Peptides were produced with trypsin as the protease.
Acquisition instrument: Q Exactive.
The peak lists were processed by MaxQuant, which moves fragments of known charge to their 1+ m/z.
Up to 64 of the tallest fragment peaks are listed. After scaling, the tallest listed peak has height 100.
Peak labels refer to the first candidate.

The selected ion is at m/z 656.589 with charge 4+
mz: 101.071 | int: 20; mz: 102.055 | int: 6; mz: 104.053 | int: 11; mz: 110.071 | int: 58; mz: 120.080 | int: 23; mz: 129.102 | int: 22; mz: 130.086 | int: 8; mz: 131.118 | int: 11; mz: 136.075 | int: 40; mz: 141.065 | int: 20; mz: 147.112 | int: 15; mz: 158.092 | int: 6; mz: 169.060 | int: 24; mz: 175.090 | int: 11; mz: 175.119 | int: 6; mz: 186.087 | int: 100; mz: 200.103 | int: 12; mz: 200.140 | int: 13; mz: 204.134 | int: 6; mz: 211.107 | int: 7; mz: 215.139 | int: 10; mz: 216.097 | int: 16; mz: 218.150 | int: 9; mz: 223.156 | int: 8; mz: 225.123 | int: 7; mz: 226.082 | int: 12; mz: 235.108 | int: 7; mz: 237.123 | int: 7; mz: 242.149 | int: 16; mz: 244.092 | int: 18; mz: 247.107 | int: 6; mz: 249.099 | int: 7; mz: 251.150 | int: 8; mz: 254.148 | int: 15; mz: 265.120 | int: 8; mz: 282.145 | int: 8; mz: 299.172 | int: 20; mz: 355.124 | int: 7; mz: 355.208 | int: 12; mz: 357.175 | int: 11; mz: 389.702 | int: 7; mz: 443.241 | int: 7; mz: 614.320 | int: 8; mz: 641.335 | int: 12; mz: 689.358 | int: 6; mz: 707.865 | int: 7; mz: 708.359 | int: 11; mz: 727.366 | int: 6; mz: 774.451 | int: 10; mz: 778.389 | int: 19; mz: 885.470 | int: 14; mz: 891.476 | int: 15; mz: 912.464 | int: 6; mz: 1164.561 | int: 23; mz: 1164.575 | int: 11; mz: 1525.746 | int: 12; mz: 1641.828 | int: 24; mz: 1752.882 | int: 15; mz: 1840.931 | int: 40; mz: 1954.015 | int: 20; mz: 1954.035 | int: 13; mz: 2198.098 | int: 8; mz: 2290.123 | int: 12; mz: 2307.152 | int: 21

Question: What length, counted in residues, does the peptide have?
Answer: 24 residues in total.

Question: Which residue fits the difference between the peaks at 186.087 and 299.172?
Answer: The gap comes to 113.085. The residue that fits is leucine or isoleucine (L/I), residue mass 113.084.

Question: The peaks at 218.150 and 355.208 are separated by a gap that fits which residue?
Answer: The spacing comes out at 137.058. That corresponds to histidine (H), residue mass 137.059.

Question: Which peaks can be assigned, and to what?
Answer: y1 +K (147.112), y2 +A (218.150), y3 +H (355.208), y6 +TNA (641.335), y7 +H (778.389), y7²⁺ (389.702), y8 +L (891.476), y11 +SGE (1164.575), y13²⁺ +HI (707.865), y15 +VQ (1641.828), y16²⁺ +Q (885.470), y17 +A (1840.931), y17³⁺ (614.320), y18 +L (1954.035), b2 +AN (186.087), b3 +L (299.172), b20 (2198.098), y1-H2O (129.102), y1-NH3 (130.086), y2-H2O (200.140), y14-NH3 (1525.746), y16-NH3 (1752.882), y17-NH3²⁺ (912.464), y21-H2O (2307.152), b2-NH3 (169.060), b3-NH3 (282.145), a2 (158.092), internal AQ (200.103), internal TN (216.097), internal HI-CO (223.156), internal NE-H2O (226.082), internal LQ (242.149), internal NE (244.092), internal HI (251.150), internal NEL (357.175), Q immonium (101.071), E immonium (102.055), H immonium (110.071)

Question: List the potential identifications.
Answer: ANLQNELAQVQHISGELHTNAHAK [high, 99%]

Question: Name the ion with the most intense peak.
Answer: The signal at m/z 186.087 is annotated b2: the first 2 residues (AN), charge 1+.

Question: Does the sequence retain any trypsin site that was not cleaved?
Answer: Count: 0.